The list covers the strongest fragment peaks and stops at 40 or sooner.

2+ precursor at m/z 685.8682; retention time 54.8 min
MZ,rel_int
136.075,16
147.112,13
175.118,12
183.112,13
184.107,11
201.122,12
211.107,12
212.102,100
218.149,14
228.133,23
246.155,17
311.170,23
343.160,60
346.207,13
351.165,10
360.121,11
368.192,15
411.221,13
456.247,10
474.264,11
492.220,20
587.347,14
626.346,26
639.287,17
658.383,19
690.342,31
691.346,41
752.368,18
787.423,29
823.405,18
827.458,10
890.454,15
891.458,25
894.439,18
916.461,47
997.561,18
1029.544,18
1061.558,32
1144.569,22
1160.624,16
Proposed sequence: PNVGLSIPDM(+15.99)LAK
Probability correct: 95%
Competing matches: -
Elemental formula: C60H103N15O19S; Error: -4.1 ppm; Matched intensity: 34%; Cleavages seen: 7 of 12; From protein: F420-dependent formate dehydrogenase 1 subunit alpha (fdhA1, Q6LXQ1); Protein's organism: Methanococcus maripaludis; Peptide ends: one end was not made by the enzyme
Annotation:
mz,ion
147.112,y1
184.107,a2
201.122,y2-NH3
212.102,b2
218.149,y2
311.170,b3
351.165,b4-NH3
360.121,int. PDM(+15.99)
368.192,b4
626.346,y6-CH4SO
690.342,y6
890.454,y8
1160.624,b12-CH4SO

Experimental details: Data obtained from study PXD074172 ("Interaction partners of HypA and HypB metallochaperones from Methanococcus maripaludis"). The sample was sourced from Methanococcus maripaludis. The sample: material: Strep-Tactin affinity-purified protein complexes. Proteolysis: trypsin. The mass spectrometer was Orbitrap Fusion Lumos.